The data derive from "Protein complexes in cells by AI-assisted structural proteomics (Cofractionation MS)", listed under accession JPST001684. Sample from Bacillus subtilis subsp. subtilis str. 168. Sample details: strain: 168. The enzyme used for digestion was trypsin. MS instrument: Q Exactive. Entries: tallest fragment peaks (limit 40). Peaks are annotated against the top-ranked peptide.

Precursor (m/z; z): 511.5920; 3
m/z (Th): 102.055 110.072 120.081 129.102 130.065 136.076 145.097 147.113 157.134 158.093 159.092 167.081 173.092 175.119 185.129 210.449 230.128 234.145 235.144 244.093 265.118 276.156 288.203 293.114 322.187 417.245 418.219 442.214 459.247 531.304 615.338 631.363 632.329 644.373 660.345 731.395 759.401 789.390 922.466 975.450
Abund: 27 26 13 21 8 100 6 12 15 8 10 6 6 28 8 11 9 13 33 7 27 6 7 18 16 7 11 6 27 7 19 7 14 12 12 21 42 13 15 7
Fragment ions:
102.055 imm E
110.072 imm H
120.081 imm F
158.093 y(1)-NH3
175.119 y(1)
230.128 y(3)^2
322.187 y(2)
418.219 b(3)
442.214 y(3)-NH3
459.247 y(3)
531.304 b(4)
615.338 y(5)
660.345 b(5)
789.390 b(6)
975.450 b(8)
Leading candidate: FRNIEEEGVHFR
Estimated confidence: 99%
Modified residues: none | Theoretical neutral mass: 1531.7532 Da | Precursor mass error: +0.6 ppm | Share of listed intensity explained: 35% | Cleavages seen: 9 of 11 | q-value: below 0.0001 | Neutral mass: 1531.754 Da | Stretches of unproven order: F1-N3